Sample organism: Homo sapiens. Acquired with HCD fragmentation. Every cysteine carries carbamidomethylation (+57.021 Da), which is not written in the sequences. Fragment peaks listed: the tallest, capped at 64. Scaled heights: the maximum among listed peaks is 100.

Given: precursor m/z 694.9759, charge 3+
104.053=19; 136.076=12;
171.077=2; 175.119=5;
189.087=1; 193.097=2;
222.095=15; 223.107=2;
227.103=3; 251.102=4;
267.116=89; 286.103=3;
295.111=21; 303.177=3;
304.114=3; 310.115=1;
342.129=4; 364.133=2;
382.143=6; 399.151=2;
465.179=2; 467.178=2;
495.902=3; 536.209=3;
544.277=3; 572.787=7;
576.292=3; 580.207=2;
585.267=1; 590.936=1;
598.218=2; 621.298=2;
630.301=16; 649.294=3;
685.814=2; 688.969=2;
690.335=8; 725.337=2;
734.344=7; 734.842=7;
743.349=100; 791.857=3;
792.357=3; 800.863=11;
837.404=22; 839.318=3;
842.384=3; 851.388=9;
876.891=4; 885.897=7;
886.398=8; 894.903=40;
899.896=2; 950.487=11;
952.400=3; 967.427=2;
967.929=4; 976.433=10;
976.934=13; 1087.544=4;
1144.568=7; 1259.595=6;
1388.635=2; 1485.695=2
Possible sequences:
* MYSTDPEN[+0.9840]GHIFNCIQR, 0.99
Mods: deamidation on N8; Mass error: +5.9 ppm; Backbone bonds with an ion: 15 of 16; Protein: Glutathione S-transferase 3, mitochondrial (MGST3, O14880); Taxon: Homo sapiens; Observed mass: 2081.906 Da; Stretches of unproven order: C14-I15
Peaks accounted for:
y_1: 175.119
y_2: 303.177
y_4: 576.292
y_5: 690.335
y_6: 837.404
y_7: 950.487
y_8: 1087.544
y_8++: 544.277
y_9: 1144.568
y_9++: 572.787
y_10: 1259.595
y_10++: 630.301
y_11: 1388.635
y_12: 1485.695
y_12++: 743.349
y_13++: 800.863
y_14++: 851.388
y_15++: 894.903
y_16++: 976.433
b_2: 295.111
b_3: 382.143
b_5: 598.218
y_11-H2O++: 685.814
y_12-H2O++: 734.344
y_12-NH3++: 734.842
y_13-H2O++: 791.857
y_14-H2O++: 842.384
y_15-H2O++: 885.897
y_16-H2O++: 967.427
y_16-NH3++: 967.929
b_3-H2O: 364.133
b_4-H2O: 465.179
b_5-H2O: 580.207
a_2: 267.116
precursor-H2O+++: 688.969
internal-ST-H2O: 171.077
internal-ST: 189.087
internal-YS-CO: 223.107
internal-PE: 227.103
internal-YS: 251.102
internal-STD-H2O: 286.103
internal-STD: 304.114
internal-N[+0.9840]GH: 310.115
internal-DPE: 342.129
internal-PEN[+0.9840]G: 399.151
internal-YSTD: 467.178
internal-PEN[+0.9840]GH: 536.209
internal-PEN[+0.9840]GHI: 649.294
imm. M: 104.053
imm. Y: 136.076
y_13-H2O++ isotope: 792.357
y_15-H2O++ isotope: 886.398
y_16++ isotope: 976.934